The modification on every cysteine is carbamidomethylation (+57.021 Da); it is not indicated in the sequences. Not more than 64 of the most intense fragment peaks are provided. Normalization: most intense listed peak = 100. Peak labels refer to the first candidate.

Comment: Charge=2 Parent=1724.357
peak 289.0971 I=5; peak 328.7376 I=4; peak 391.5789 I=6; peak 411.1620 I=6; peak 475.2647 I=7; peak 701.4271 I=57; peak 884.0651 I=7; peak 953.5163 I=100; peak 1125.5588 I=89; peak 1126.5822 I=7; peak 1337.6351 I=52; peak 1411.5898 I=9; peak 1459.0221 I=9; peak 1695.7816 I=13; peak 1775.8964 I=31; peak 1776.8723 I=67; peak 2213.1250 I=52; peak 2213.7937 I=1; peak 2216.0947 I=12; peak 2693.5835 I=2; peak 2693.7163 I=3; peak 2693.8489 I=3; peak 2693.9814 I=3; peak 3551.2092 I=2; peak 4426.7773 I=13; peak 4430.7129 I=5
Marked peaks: 289.0971 -> int CQ | 475.2647 -> y4 | 701.4271 -> y6 | 953.5163 -> y8 | 1125.5588 -> y10 | 1337.6351 -> y12 | 1775.8964 -> y16
Top candidate: YASICQQNGLVPIVEPEVLPDGDHDLLTAQR 0.60
Precursor neutral mass: 3446.699 Da

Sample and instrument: The sample was obtained from Schistosoma mansoni. Experimental condition: material: male head; time: adult, 45 days after mouse infection; sex: male. The protein sample was treated with trypsin for digestion.